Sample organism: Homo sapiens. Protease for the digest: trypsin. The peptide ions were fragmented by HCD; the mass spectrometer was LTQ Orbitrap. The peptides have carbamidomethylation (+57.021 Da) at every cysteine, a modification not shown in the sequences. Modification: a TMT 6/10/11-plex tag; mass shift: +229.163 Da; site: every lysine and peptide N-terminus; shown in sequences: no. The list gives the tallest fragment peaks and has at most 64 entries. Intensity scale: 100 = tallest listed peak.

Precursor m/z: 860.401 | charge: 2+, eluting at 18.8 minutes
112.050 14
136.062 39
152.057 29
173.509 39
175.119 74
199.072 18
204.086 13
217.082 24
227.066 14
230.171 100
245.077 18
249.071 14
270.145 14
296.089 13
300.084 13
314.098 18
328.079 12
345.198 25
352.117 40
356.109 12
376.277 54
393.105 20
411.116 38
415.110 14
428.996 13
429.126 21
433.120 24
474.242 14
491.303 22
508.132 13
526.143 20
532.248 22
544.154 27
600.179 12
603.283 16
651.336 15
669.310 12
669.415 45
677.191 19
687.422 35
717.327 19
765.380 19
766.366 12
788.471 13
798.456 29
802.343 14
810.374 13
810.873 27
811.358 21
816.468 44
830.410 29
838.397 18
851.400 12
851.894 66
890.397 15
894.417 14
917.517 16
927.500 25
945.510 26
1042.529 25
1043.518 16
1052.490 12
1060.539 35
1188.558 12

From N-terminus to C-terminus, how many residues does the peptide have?
12 residues in total.

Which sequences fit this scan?
DEENLTQENQDR, near certain, 99%

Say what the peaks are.
175.12: y1; 532.25: y4; 890.40: y7; 345.20: b1; 474.24: b2; 603.28: b3; 717.33: b4; 830.41: b5; 1188.56: b8; 851.40: precursor-H2O++; 851.89: precursor-NH3++; 230.17: whole tag

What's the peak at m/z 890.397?
You are looking at y7 at m/z 890.397, which corresponds to the last 7 residues (TQENQDR), charge 1+.